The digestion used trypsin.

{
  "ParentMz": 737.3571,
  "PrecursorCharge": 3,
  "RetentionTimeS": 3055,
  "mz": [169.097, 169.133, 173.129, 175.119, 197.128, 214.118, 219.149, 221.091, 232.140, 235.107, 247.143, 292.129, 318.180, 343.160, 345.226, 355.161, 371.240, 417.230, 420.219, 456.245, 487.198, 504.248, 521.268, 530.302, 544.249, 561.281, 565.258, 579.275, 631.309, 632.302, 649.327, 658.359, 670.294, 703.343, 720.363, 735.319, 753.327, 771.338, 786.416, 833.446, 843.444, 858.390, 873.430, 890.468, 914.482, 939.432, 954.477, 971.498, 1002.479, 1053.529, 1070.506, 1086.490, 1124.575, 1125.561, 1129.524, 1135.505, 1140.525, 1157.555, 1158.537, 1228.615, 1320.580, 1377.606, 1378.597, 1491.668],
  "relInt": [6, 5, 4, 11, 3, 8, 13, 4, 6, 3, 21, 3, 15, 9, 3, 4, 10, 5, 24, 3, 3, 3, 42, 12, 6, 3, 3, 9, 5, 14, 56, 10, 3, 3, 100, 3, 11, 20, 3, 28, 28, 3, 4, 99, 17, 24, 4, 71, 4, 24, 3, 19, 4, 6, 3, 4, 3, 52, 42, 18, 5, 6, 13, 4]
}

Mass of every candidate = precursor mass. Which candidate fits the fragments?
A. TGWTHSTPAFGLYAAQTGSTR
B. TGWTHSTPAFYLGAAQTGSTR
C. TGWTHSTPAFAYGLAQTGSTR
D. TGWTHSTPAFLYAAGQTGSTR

Best fit: C
The number of matched b and y ions is 12 for A, 11 for B, 19 for C and 11 for D.

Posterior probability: 0.99
Annotated peaks: 169.10 internal PA | 175.12 y1 | 221.09 internal YG | 235.11 internal AY | 292.13 b5^2 | 417.23 y8^2 | 420.22 y4 | 504.25 y5-NH3 | 521.27 y5 | 565.26 b5-H2O | 579.28 b11^2 | 631.31 y6-H2O | 632.30 y6-NH3 | 649.33 y6 | 670.29 b6 | 703.34 y7-NH3 | 720.36 y7 | 753.33 b7-H2O | 771.34 b7 | 833.45 y8 | 873.43 y9-NH3 | 890.47 y9 | 939.43 b9 | 1053.53 y10 | 1086.49 b10 | 1124.58 y11 | 1157.56 b11 | 1320.58 b12 | 1377.61 b13